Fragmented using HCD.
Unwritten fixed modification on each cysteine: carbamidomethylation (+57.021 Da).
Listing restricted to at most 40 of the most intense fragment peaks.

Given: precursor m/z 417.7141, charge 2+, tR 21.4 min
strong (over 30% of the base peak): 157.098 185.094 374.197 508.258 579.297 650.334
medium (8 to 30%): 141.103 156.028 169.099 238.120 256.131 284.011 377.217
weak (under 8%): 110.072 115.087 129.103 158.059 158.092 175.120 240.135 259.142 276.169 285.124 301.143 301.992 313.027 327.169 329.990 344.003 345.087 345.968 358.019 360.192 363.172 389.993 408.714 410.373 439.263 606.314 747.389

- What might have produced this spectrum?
  SPAAMTTR (99%)

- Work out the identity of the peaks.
  141.103	int(PA-CO)
157.098	a2
158.092	y1-NH3
169.099	int(PA)
175.120	y1
185.094	b2
238.120	b3-H2O
240.135	int(PAA)
256.131	b3
259.142	y2-NH3
276.169	y2
327.169	b4
360.192	y3-NH3
374.197	y7^2
377.217	y3
508.258	y4
579.297	y5
650.334	y6
747.389	y7

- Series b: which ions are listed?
  b2, b3 and b4.

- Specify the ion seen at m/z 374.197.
  m/z: 374.197 | Ion: y7^2 | Description: the last 7 residues (PAAMTTR), charge 2+

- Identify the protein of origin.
  Amine oxidase [copper-containing] 3 (AOC3, Q16853), residues 376 to 383.

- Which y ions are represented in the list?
  y1, y2, y3, y4, y5, y6 and y7.